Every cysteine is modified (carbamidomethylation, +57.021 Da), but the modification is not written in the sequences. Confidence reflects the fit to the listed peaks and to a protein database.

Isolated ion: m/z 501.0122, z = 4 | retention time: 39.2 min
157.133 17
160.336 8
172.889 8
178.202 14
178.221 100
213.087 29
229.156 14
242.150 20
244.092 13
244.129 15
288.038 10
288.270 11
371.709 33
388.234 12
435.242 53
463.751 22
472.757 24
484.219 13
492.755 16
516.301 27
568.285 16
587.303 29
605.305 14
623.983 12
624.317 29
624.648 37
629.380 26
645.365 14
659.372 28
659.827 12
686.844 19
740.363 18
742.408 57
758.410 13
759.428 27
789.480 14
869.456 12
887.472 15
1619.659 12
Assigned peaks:
ion	m/z
b2+	242.150
y3+	388.234
y4+	516.301
y9-NH3++	568.285
y13+++	587.303
y5+	629.380
b10++	686.844
y6+	758.410
y7-H2O+	869.456
y7+	887.472
Candidate: LQVK[GG]EHQHEEIQNVR [90%]
Calculated mass: 2000.0188 Da; Share of listed intensity explained: 22%; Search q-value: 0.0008; Protein match: Atlastin-3 (ATL3, Q6DD88); Residues: 236-250; Organism: Homo sapiens; Precursor neutral mass: 2000.020 Da; Residues whose order the peaks leave open: L1-Q2, V3-H8, N13-R15

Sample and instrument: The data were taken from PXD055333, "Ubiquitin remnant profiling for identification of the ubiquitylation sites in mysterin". The sample was prepared from Homo sapiens. Recorded for this sample: strain: HEK293T; material: cells; genotype: mysterin wild type overexpression; extract: K-ε-GG ubiquitin remnant peptide enrichment. Enzyme: trypsin. Setup: Orbitrap Fusion Lumos, HCD.